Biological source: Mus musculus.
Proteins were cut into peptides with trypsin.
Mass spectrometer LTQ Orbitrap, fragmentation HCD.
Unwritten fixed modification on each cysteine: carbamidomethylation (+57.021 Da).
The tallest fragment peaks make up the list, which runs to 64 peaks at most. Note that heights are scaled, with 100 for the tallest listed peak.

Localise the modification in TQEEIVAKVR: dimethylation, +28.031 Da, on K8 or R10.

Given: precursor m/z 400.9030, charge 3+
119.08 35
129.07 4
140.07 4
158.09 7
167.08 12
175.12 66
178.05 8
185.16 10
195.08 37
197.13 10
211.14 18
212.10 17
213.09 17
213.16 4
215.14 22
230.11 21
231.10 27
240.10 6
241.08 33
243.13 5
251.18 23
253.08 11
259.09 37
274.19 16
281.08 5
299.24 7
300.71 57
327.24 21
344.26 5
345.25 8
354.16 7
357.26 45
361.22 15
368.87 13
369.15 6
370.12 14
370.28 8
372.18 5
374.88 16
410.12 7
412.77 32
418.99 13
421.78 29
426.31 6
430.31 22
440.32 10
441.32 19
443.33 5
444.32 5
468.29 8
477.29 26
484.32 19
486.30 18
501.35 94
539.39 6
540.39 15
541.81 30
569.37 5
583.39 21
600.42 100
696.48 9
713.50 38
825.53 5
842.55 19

The fragment evidence, y(1) at 175.12 and y(2) at 274.19, agrees with K8 but not with R10. The modified site is K8, giving TQEEIVAK(me2)VR.

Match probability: 0.90
Matched peaks: y(1)-NH3 (158.09); y(1) (175.12); int. IV-CO (185.16); b(2)-H2O (212.10); b(2)-NH3 (213.09); int. IV (213.16); int. EI-CO (215.14); b(2) (230.11); int. EE-CO (231.10); int. EE-H2O (241.08); int. EI (243.13); y(4)^2+ (251.18); int. EE (259.09); y(2) (274.19); y(5)^2+ (300.71); int. VAK(me2) (327.24); int. EEI-H2O (354.16); y(6)^2+ (357.26); int. EEI (372.18); y(7)-H2O^2+ (412.77); y(7)^2+ (421.78); int. VAK(me2)V (426.31); y(3) (430.31); int. IVAK(me2) (440.32); y(8)-H2O^2+ (477.29); y(4)-NH3 (484.32); y(8)^2+ (486.30); y(4) (501.35); y(9)-NH3^2+ (541.81); y(5)-NH3 (583.39); y(5) (600.42); y(6)-NH3 (696.48); y(6) (713.50); y(7) (842.55)